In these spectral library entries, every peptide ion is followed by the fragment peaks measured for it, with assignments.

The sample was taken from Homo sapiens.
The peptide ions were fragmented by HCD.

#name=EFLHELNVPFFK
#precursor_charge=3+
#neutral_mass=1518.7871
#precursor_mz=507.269
# mass/charge;Height;Ion
538.303;1000;y4
294.182;584;y2
865.422;554;b7-H2O
638.294;503;b5-H2O
245.129;411;internal-PF
120.081;402;immonium F
751.378;317;b6-H2O
441.250;274;y3
217.134;256;internal-PF-CO
147.113;242;y1
129.102;200;y1-H2O
509.251;194;b4-H2O
110.071;170;immonium H
231.113;163;
392.197;136;internal-PFF
883.433;127;b7
249.123;116;a2
130.086;112;y1-NH3
481.256;79;
251.150;78;internal-LH
102.055;78;a1
494.236;74;internal-HELN
267.109;72;internal-HE
276.171;72;y2-H2O
610.298;70;
769.389;68;b6
837.428;66;
267.150;58;
656.305;56;b5
380.193;54;internal-LHE
637.371;54;y5
820.399;43;
186.124;39;
723.384;38;
410.209;35;
141.102;34;
527.261;34;b4
993.539;33;y8
855.442;31;a7
964.485;31;b8-H2O
END
Confidence: high, 99%

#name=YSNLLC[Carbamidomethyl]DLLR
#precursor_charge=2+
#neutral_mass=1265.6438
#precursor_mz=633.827
# mass/charge;Height;Ion
391.233;1000;
136.076;656;immonium Y
789.429;636;y6
676.344;588;y5
133.086;371;
577.314;315;
558.229;291;
147.113;245;
1016.555;236;y8
223.107;208;a2
902.513;194;y7
294.181;187;
120.081;179;
365.145;178;b3
173.092;168;
690.398;160;
1103.584;156;y9
129.102;150;
183.076;140;
175.119;131;y1
217.133;123;
245.128;123;
837.471;122;
251.102;121;b2
411.163;119;
155.081;118;
200.139;116;
118.998;109;
401.286;105;y3
177.112;100;
297.120;97;
366.142;97;
450.236;97;a4
229.093;92;
347.135;81;b3-H2O
516.318;79;y4
202.082;77;internal-SN
315.166;76;internal-SNL
330.201;74;
478.230;73;b4
END
Confidence: high, 99%

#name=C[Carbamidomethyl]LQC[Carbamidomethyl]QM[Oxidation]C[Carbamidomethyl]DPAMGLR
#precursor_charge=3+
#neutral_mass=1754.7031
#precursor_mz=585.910
# mass/charge;Height;Ion
644.354;1000;y6
246.127;278;a2
133.043;226;a1
476.265;164;y4
175.119;161;y1
547.302;149;y5
307.114;141;
402.181;125;b3
274.120;120;b2
322.680;106;y6(2+)
919.414;97;y8
276.065;96;internal-C[Carbamidomethyl]D
345.224;92;y3
553.715;88;
120.081;84;
185.055;70;
690.270;69;b5
288.202;68;y2
579.235;67;
523.703;66;
136.075;65;
114.066;64;
129.102;62;
419.155;60;
169.097;60;internal-PA
179.048;60;
141.102;58;internal-PA-CO
562.211;57;b4
116.071;56;
759.378;54;y7
229.100;51;
289.096;51;internal-QC[Carbamidomethyl]
156.077;50;
230.058;47;
672.399;46;
183.113;44;
419.206;38;
115.086;29;
116.016;29;
345.639;29;
END
Confidence: high, 99%